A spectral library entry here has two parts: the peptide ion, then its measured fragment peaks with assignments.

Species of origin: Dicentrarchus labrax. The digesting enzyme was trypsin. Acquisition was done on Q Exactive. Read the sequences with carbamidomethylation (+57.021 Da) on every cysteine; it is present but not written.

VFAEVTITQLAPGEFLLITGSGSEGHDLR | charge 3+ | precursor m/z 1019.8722
219.114 126 int(FA)
219.150 284 a2
230.114 250 int(TQ)
247.145 340 b2
284.125 303 int(PGE)
288.204 524 y2
300.156 152 int(AEV)
318.182 238 b3
343.199 266 int(ITQ)
348.156 252 int(FAE)
414.236 118 int(TQLA)
419.230 175 a4
431.194 283 int(PGEF)
447.225 400 b4
530.262 183
544.279 250 int(PGEFL)
597.312 209 y5
629.325 136 b6-H2O
643.348 183
657.362 251 int(PGEFLL)
706.320 174
728.399 114
770.449 122
819.408 129
870.407 143 y8
942.979 269 y18++
943.480 388 y18++ iso1
957.435 133 y9
1014.464 573 y10
1023.496 220
1115.511 999 y11
1219.596 138
1220.596 150
1228.596 627 y12
1341.682 398 y13
1454.767 186 y14
1597.767 108
1601.830 128 y15
1884.951 652 y18
1955.992 129 y19
Reliability: 99%

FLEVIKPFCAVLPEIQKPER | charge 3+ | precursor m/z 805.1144
175.119 110 y1
227.103 145 int(PE)
229.118 82 int(EV)
233.165 360 a2
242.150 75 int(IQ)
244.166 85
249.160 339
261.160 208 b2
277.154 153
315.203 113
334.140 60
353.181 60
390.202 188 b3
401.215 121 y3
476.196 107 int(PFCA)
489.272 83 b4
498.778 109 y8++
501.304 70
529.310 59 y4
575.264 82 int(PFCAV)
602.354 70 b5
604.291 117
648.374 65
657.366 122 y5
703.360 86
770.449 164 y6
811.434 59
816.444 109
926.463 92
996.547 999 y8
1052.532 66
1073.529 154
1109.634 202 y9
1144.572 70
1205.641 74 b10
1206.644 80 b10 iso1
1248.588 74
1304.711 84 b11
1332.652 158
1684.893 85
Reliability: 99%

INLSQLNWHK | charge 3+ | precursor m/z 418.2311
87.100 181
88.040 133
101.071 134 imm. Q
110.072 231 imm. H
120.081 999
129.102 202 y1-H2O
130.086 220 y1-NH3
136.076 192
141.066 197
141.102 123
147.113 328 y1
149.023 600
155.118 148
159.076 218
159.092 309 imm. W
175.119 226
183.113 317
187.071 208
200.139 578 a2
211.108 116 b2-NH3
216.098 111
228.134 297 b2
233.165 420
260.197 192
261.158 140
266.161 121 y2-H2O
277.118 138
284.172 201 y2
306.159 133
324.145 100
391.193 168
470.250 105 y3
503.297 105
536.309 232
577.273 797
584.295 186 y4
649.394 154
697.377 157 y5
724.340 181
912.471 212 y7
Reliability: 99%